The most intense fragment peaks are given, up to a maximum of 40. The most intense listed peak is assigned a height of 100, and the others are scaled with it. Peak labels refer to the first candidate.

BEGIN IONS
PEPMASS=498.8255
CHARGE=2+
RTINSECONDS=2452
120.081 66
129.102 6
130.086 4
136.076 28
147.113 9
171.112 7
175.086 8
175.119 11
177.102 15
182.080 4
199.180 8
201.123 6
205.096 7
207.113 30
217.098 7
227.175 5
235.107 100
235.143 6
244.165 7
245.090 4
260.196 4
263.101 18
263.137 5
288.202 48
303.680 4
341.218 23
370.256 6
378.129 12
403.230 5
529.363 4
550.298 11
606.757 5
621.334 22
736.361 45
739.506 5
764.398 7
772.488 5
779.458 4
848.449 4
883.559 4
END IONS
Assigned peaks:
m/z 129.102: y1-18
m/z 130.086: y1-17
m/z 147.113: y1
m/z 171.112: b2
m/z 370.256: y7^2+
m/z 739.506: y7
m/z 883.559: y9
Best match: LGSPLLLGVK
Chance of being right: 90%
Molecular formula: C47H85N11O12
Mass error: -1.5 ppm
Cleavages seen: 4 of 9
Protein match: Glutamine--fructose-6-phosphate aminotransferase [isomerizing] 1 (GFAT1, Q9LIP9)
Protein's organism: Arabidopsis thaliana
Neutral mass: 995.636 Da
Looks chimeric with: DFDAFDLR (2+, m/z 499.73): y1 175.119, b2 263.101, y2 288.202, b3 378.129, y3 403.230, y4 550.298, y5 621.334, y6 736.361

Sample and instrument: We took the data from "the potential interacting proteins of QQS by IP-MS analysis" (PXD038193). The sample originates from Arabidopsis thaliana. The sample: material: anthers; time: flower stage 12-15; genotype: wild type; extract: anti-FLAG immunoprecipitation. Peptides were generated by digestion with trypsin. The spectra come from LTQ, and fragmentation was by HCD.